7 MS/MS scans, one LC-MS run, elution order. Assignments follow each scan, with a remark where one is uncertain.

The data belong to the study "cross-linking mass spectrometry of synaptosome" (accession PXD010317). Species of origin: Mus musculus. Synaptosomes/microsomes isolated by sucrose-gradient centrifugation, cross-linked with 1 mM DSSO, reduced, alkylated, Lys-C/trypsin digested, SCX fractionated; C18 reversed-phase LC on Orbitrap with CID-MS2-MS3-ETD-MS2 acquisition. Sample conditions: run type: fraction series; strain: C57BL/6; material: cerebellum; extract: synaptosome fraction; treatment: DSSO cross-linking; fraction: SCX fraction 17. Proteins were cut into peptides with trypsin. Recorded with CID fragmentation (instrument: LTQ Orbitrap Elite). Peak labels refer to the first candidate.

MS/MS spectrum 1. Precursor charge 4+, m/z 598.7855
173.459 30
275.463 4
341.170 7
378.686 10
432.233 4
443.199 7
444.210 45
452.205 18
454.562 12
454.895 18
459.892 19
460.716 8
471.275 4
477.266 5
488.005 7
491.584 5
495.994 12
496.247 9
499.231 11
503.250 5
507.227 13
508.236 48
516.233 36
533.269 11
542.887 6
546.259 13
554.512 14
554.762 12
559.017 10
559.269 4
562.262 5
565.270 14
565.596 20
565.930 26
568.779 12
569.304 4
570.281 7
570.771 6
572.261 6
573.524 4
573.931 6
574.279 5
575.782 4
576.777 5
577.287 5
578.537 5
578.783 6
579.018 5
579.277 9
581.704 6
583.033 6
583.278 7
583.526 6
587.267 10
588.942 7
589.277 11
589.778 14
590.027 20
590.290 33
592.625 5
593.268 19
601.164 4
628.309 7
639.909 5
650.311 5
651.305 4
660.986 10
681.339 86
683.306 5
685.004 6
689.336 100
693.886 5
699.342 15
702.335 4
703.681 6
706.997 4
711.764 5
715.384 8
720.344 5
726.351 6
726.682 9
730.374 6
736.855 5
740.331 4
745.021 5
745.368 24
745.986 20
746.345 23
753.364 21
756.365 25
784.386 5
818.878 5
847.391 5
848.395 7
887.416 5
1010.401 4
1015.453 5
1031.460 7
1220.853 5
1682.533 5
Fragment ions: 568.779: y10++; 681.339: y12++ +PQ; 454.562: y12+++; 745.368: y13++ +Q; 818.878: y14++ +M(ox); 546.259: y14+++; 847.391: y15++ +G; 565.270: y15+++; 588.942: y16+++ +A; 650.311: y18+++ +PS; 628.309: b6; 699.342: b7 +A; 756.365: b8 +G; 378.686: b8++; 452.205: b9++ +M(ox); 1031.460: b10 +Q; 516.233: b10++; 736.855: y13-NH3++; 341.170: b7-H2O++; 443.199: b9-H2O++; 507.227: b10-H2O++; 454.895: y12+++ iso1; 589.277: y16+++ iso1
Hits:
* DRTAPSAGM(ox)QPQPSLC(cam)SSAMRK: tentative, 60%
* DRTAPSAGMQPQPSLC(cam)SSAM(ox)RK: speculative, 30%

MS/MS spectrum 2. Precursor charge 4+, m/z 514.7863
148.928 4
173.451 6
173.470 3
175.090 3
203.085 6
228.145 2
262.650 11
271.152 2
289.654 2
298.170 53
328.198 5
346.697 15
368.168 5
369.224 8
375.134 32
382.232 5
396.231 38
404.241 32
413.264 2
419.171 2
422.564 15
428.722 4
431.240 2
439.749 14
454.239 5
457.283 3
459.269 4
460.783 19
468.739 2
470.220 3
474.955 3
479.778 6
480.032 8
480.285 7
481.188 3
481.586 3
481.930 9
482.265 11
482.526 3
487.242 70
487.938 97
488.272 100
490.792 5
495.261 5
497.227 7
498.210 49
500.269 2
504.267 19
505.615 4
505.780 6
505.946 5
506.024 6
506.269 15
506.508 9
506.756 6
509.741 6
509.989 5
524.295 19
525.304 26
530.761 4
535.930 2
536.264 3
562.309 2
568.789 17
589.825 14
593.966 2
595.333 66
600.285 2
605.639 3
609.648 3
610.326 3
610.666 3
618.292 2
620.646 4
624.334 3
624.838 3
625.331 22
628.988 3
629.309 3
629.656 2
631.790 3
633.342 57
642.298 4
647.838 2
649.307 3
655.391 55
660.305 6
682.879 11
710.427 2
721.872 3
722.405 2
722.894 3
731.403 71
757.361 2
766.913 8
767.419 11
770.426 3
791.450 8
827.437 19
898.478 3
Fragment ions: 710.427: y7; 404.241: y8++ +P; 460.783: y9++ +L; 525.304: y10++ +E; 589.825: y11++ +E; 633.342: y12++ +S; 422.564: y12+++; 682.879: y13++ +V; 731.403: y14++ +P; 487.938: y14+++; 228.145: b2 +AR; 524.295: b5 +PAQ; 262.650: b5++; 595.333: b6 +A; 298.170: b6++; 346.697: b7++ +P; 791.450: b8 +V; 439.749: b9++ +S; 504.267: b10++ +E; 568.789: b11++ +E; 625.331: b12++ +L; 624.334: y12-H2O++; 722.894: y14-NH3++; 289.654: b6-NH3++; 495.261: b10-H2O++; 488.272: y14+++ iso1; 624.838: y12-H2O++ iso1
Hits:
* ARPAQAPVSEELPPSPKPGK: firm, 99%

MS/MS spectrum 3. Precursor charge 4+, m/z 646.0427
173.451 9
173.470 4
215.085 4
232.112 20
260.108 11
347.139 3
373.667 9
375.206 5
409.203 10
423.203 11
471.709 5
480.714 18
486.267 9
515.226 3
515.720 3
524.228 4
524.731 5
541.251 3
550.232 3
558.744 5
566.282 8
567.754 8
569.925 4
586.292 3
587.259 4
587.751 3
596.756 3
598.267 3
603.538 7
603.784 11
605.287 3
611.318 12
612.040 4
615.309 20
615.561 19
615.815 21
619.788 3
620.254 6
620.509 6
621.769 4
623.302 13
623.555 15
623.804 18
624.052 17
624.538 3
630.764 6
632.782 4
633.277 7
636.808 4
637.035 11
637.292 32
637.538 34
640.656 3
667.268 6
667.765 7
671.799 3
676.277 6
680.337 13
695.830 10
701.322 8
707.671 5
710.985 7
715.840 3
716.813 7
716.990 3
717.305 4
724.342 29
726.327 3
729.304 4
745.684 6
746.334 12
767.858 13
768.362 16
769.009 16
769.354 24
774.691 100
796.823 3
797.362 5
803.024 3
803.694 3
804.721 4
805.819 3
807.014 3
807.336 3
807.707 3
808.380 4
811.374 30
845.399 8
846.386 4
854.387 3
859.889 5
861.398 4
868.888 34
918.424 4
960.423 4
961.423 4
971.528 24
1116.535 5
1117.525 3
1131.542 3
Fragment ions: 375.206: y3 +PMK; 971.528: y8; 486.267: y8++; 1131.542: y9 +C(cam); 566.282: y9++; 615.815: y10++ +V; 695.830: y11++ +C(cam); 724.342: y12++ +G; 767.858: y13++ +S; 811.374: y14++ +S; 541.251: y14+++; 868.888: y15++ +D; 918.424: y16++ +V; 745.684: y19+++ +DRQ; 774.691: y20+++ +S; 807.707: y21+++ +V; 260.108: b2 +C(cam)V; 347.139: b3 +S; 746.334: b6 +DRQ; 373.667: b6++; 845.399: b7 +V; 423.203: b7++; 960.423: b8 +D; 480.714: b8++; 524.228: b9++ +S; 567.754: b10++ +S; 676.277: b12++ +GC(cam); 805.819: b14++ +VC(cam); 859.889: y15-H2O++; 729.304: b6-NH3; 471.709: b8-H2O++; 515.226: b9-H2O++; 515.720: b9-NH3++; 558.744: b10-H2O++; 587.259: b11-H2O++; 587.751: b11-NH3++; 667.268: b12-H2O++; 667.765: b12-NH3++; 717.305: b13-NH3++; 796.823: b14-H2O++; 232.112: a2; 768.362: y13++ iso1; 961.423: b8 iso1
Hits:
* C(cam)VSDRQVDSSGC(cam)VC(cam)PEELKPMK: firm, 99%

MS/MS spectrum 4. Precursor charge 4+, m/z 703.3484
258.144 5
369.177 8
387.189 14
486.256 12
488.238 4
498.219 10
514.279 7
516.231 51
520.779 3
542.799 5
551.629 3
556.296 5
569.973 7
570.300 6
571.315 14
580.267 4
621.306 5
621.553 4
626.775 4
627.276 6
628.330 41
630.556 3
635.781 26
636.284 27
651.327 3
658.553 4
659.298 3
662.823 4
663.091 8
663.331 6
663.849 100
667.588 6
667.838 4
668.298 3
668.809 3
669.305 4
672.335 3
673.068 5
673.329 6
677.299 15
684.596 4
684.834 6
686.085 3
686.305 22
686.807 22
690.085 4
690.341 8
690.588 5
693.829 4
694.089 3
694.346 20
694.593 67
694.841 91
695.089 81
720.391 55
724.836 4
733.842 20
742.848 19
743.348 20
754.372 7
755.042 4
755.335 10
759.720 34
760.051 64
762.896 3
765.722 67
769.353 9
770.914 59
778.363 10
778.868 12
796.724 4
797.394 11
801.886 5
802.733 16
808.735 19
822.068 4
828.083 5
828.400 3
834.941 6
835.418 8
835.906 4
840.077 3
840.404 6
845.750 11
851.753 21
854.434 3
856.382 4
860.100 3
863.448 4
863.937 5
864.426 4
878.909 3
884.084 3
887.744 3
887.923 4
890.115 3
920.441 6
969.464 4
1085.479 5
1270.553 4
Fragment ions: 486.256: y9++; 542.799: y10++ +L; 571.315: y11++ +G; 628.330: y12++ +N; 663.849: y13++ +A; 720.391: y14++ +L; 770.914: y15++ +T; 514.279: y15+++; 834.941: y16++ +Q; 863.448: y17++ +G; 765.722: y23+++; 808.735: y24+++ +E; 851.753: y25+++ +E; 258.144: b3 +SGL; 387.189: b4 +E; 516.231: b5 +E; 1085.479: b11; 1270.553: b13 +GQ; 635.781: b13++; 686.305: b14++ +T; 742.848: b15++ +L; 778.363: b16++ +A; 920.441: b19++ +NGL; 369.177: b4-H2O; 498.219: b5-H2O; 626.775: b13-H2O++; 627.276: b13-NH3++; 677.299: b14-H2O++; 733.842: b15-H2O++; 769.353: b16-H2O++; 488.238: a5; 636.284: b13++ iso1; 686.807: b14++ iso1; 743.348: b15++ iso1; 778.868: b16++ iso1
Hits:
* SGLEEPGKDGDGQTLANGLGPVGESNRR: good, 90%

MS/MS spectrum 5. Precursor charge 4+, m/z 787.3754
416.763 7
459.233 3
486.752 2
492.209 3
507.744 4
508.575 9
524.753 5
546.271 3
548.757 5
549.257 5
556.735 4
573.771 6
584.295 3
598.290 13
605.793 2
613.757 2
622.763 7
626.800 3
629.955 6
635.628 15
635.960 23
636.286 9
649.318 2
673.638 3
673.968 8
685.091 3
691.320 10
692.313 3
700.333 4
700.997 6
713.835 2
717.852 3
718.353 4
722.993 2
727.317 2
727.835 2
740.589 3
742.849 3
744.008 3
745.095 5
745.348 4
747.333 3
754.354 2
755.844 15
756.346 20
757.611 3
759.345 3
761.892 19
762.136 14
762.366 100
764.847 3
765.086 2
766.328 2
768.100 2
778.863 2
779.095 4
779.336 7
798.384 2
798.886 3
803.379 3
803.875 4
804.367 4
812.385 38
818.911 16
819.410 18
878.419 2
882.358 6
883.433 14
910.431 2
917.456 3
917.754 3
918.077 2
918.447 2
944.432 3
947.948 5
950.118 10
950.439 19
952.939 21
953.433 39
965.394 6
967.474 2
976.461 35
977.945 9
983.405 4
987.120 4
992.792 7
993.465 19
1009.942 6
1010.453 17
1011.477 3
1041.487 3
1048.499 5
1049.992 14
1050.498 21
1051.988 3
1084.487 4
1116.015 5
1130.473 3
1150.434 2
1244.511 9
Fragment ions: 605.793: y11++; 649.318: y12++ +S; 713.835: y13++ +E; 762.366: y14++ +P; 508.575: y14+++; 818.911: y15++ +L; 546.271: y15+++; 883.433: y16++ +E; 947.948: y17++ +E; 976.461: y18++ +G; 1049.992: y19++ +F; 700.333: y19+++; 744.008: y20+++ +M; 917.754: y24+++; 950.118: y25+++ +P; 992.792: y26+++ +Q; 917.456: b8; 459.233: b8++; 1048.499: b9 +M; 524.753: b9++; 598.290: b10++ +F; 626.800: b11++ +G; 691.320: b12++ +E; 755.844: b13++ +E; 812.385: b14++ +L; 1041.487: y19-NH3++; 747.333: b13-NH3++; 803.379: b14-H2O++; 803.875: b14-NH3++; 756.346: b13++ iso1; 819.410: y15++ iso1; 1050.498: y19++ iso1
Hits:
* AVQPHQQQMFGEELPESQDGEQPGPARR: good, 90%

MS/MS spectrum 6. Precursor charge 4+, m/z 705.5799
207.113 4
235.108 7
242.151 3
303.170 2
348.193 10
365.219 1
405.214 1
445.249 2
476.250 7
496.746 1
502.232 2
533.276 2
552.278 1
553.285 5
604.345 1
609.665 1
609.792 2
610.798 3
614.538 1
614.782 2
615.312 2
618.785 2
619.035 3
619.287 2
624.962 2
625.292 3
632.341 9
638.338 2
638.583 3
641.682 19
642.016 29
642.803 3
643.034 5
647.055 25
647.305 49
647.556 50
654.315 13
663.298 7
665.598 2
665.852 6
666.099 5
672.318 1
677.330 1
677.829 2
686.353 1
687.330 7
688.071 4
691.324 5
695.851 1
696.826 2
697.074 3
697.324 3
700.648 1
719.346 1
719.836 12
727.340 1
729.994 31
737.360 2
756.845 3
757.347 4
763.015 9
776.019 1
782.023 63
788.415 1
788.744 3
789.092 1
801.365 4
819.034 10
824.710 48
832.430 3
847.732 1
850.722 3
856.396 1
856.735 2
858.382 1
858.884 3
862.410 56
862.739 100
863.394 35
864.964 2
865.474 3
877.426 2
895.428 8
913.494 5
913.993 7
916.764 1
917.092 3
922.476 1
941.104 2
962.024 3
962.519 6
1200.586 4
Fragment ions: 445.249: y8++; 553.285: y10++ +SE; 610.798: y11++ +D; 654.315: y12++ +S; 719.836: y13++ +M; 801.365: y14++ +Y; 858.884: y15++ +D; 624.962: y16+++ +R; 663.298: y17+++ +D; 729.994: y19+++ +AE; 763.015: y20+++ +V; 782.023: y21+++ +G; 824.710: y22+++ +Q; 618.785: y22++++; 862.410: y23+++ +L; 647.055: y23++++; 916.764: y24+++ +Y; 235.108: b2 +AY; 348.193: b3 +L; 476.250: b4 +Q; 533.276: b5 +G; 632.341: b6 +V; 832.430: b8 +AE; 552.278: b10++ +DR; 609.792: b11++ +D; 691.324: b12++ +Y; 756.845: b13++ +M; 615.312: b6-NH3; 686.353: b7-NH3; 207.113: a2; 604.345: a6; 242.151: internal LQ; 405.214: internal YLQ; 619.035: y22++++ iso1; 619.287: y22++++ iso2; 625.292: y16+++ iso1; 647.305: y23++++ iso1; 647.556: y23++++ iso2; 757.347: b13++ iso1; 862.739: y23+++ iso1; 917.092: y24+++ iso1
Hits:
* AYLQGVAEDRDYMSDSEVSSTRPSR: firm, 99%

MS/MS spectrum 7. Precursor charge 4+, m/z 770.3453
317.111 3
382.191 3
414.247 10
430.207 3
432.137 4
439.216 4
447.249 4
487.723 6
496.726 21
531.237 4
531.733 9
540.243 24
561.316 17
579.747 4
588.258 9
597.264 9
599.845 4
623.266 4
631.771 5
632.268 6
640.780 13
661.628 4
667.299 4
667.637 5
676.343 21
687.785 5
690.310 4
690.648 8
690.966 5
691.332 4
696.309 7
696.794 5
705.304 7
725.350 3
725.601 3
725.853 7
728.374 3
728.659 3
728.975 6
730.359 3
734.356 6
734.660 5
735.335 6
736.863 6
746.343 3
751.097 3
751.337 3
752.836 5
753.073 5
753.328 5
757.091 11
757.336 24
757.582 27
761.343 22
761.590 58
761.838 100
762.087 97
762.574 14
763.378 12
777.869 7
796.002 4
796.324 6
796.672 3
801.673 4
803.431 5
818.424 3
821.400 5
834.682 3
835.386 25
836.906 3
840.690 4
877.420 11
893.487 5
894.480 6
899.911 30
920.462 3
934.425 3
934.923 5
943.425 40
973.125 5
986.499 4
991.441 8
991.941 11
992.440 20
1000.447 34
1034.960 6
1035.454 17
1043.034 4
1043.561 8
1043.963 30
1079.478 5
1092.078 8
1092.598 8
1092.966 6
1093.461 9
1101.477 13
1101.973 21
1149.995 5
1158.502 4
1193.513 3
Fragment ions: 734.356: y13++; 777.869: y14++ +S; 835.386: y15++ +D; 899.911: y16++ +E; 943.425: y17++ +S; 1000.447: y18++ +N; 667.299: y18+++; 1043.963: y19++ +S; 696.309: y19+++; 1101.477: y20++ +D; 734.660: y20+++; 1158.502: y21++ +N; 801.673: y22+++ +S; 414.247: b4; 561.316: b5 +F; 676.343: b6 +D; 763.378: b7 +S; 382.191: b7++; 877.420: b8 +N; 439.216: b8++; 992.440: b9 +D; 496.726: b9++; 1079.478: b10 +S; 540.243: b10++; 1193.513: b11 +N; 597.264: b11++; 640.780: b12++ +S; 705.304: b13++ +E; 725.350: y13-H2O++; 725.853: y13-NH3++; 934.425: y17-H2O++; 934.923: y17-NH3++; 991.441: y18-H2O++; 991.941: y18-NH3++; 1034.960: y19-H2O++; 1092.966: y20-NH3++; 1149.995: y21-NH3++; 746.343: b7-NH3; 430.207: b8-H2O++; 487.723: b9-H2O++; 531.237: b10-H2O++; 531.733: b10-NH3++; 588.258: b11-H2O++; 631.771: b12-H2O++; 632.268: b12-NH3++; 696.794: b13-NH3++; 1035.454: b19-H2O++; 317.111: internal DSN; 432.137: internal DSND; 667.637: y18+++ iso1; 1093.461: y20-NH3++ iso1; 1101.973: y20++ iso1
Hits:
* RVSAFDSNDSNSEDSSFLEAQRDATDSK: good, 90%